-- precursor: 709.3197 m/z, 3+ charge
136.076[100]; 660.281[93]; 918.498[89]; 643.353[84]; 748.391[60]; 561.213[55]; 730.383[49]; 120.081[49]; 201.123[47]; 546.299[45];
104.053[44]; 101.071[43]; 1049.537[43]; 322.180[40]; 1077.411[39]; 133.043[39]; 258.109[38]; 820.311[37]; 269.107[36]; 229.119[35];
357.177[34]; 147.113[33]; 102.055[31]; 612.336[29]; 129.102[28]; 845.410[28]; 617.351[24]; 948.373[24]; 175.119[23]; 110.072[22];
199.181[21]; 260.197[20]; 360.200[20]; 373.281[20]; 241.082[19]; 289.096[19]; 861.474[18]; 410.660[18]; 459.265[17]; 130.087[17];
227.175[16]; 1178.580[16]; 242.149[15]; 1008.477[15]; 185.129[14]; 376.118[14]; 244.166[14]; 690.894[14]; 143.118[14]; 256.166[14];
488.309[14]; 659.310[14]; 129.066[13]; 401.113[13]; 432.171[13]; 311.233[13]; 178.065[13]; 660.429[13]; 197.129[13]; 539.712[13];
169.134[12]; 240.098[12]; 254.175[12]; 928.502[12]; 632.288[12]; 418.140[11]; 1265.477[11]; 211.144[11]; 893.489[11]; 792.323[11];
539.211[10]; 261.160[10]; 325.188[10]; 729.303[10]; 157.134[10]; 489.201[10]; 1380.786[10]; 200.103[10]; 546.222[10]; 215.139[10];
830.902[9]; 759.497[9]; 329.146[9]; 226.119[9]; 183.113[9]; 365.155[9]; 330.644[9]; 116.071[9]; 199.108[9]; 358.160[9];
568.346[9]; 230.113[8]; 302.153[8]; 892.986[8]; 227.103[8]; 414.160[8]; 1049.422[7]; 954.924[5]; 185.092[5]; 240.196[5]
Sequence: HMYEVC[+57.0215]QEMGLMEDLLK
Match confidence: very high
PTMs: carbamidomethylation on C6 | Monoisotopic mass: 2124.9352 Da | Precursor mass error: +1.0 ppm | Explained intensity: 62% | Backbone bonds with an ion: 15 of 16 | Taxon: Homo sapiens | Order not fixed by the main ion series: H1-M2
Annotation:
Y immonium: 136.076
b5: 660.281
y8: 918.498
y6: 748.391
b4: 561.213
y6-H2O: 730.383
internal EV-CO: 201.123
M immonium: 104.053
Q immonium: 101.071
y9: 1049.537
b8: 1077.411
C(cam) immonium: 133.043
internal QE: 258.109
b6: 820.311
b2: 269.107
internal EV: 229.119
y1: 147.113
E immonium: 102.055
y1-H2O: 129.102
y5: 617.351
b7: 948.373
H immonium: 110.072
internal LL-CO: 199.181
y2: 260.197
y3: 373.281
internal C[+57.0215]Q: 289.096
y7: 861.474
b6(2+): 410.660
y1-NH3: 130.087
internal LL: 227.175
y10: 1178.580
internal MED: 376.118
y4: 488.309
b3: 432.171
b8(2+) 13C: 539.712
internal QE-H2O: 240.098
a5: 632.288
internal C[+57.0215]QE: 418.140
b10: 1265.477
a6: 792.323
b8(2+): 539.211
internal LMED: 489.201
b5(2+): 330.644
internal EDL: 358.160
internal QE-CO: 230.113
internal MGL: 302.153
b3-H2O: 414.160
a8: 1049.422

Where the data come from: The sample analysed here came from Homo sapiens. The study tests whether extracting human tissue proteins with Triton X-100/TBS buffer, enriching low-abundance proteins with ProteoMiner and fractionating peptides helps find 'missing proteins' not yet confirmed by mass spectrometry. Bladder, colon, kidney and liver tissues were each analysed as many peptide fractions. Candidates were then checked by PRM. Experimental condition: material: kidney tissue; method: LC-MS/MS, Q Exactive HF. The proteins were cleaved with trypsin. The fragmentation method was HCD.